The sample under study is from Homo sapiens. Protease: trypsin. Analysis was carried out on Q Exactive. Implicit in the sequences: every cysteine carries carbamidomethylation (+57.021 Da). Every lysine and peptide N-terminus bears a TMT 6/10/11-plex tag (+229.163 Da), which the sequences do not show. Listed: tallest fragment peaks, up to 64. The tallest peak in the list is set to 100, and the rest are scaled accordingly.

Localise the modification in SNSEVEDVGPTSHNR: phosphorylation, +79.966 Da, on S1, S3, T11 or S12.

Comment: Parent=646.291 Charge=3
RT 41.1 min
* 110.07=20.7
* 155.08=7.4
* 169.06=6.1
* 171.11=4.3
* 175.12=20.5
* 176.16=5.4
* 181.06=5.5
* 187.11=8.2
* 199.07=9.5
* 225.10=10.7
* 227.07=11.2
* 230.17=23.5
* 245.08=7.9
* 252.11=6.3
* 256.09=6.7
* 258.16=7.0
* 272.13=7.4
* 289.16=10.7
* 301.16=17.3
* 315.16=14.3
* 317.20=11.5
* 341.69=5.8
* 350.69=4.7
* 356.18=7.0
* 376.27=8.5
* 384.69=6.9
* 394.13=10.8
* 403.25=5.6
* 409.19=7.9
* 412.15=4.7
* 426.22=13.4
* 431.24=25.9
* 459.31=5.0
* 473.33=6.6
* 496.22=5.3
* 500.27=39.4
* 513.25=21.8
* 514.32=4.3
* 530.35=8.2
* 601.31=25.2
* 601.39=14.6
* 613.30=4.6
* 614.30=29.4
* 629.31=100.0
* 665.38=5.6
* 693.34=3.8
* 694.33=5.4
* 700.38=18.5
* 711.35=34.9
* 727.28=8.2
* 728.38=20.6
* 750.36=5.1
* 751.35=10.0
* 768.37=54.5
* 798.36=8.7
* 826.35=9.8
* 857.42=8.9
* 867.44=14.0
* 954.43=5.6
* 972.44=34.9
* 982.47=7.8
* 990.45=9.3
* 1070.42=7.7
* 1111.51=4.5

Result: site S3, SNS(ph)EVEDVGPTSHNR. On the basis of b1 at 317.20 and b2 at 431.24, the site that fits is S3, not S1. With the modification on S3 there is a fit to y5 at 614.30, y6 at 711.35 and y7 at 768.37; with it on T11 there is not. Evidence: y5 at 614.30, y6 at 711.35 and y7 at 768.37. Fits S3. Does not fit S12.

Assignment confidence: 99%
Explained peaks:
* 110.07 = immonium H
* 155.08 = GP internal
* 175.12 = y1
* 225.10 = SH internal
* 227.07 = ED-18 internal
* 230.17 = cleaved tag
* 245.08 = ED internal
* 252.11 = HN internal
* 272.13 = y2-17
* 289.16 = y2
* 317.20 = b1
* 356.18 = y6(2+)
* 384.69 = y7(2+)
* 403.25 = a2
* 409.19 = y3-17
* 426.22 = y3
* 431.24 = b2
* 496.22 = y4-17
* 500.27 = b3-98
* 513.25 = y4
* 614.30 = y5
* 629.31 = b4-98
* 693.34 = y6-18
* 694.33 = y6-17
* 711.35 = y6
* 727.28 = b4
* 728.38 = b5-98
* 750.36 = y7-18
* 751.35 = y7-17
* 768.37 = y7
* 798.36 = a5
* 826.35 = b5
* 857.42 = b6-98
* 867.44 = y8
* 972.44 = b7-98
* 982.47 = y9
* 1070.42 = b7
* 1111.51 = y10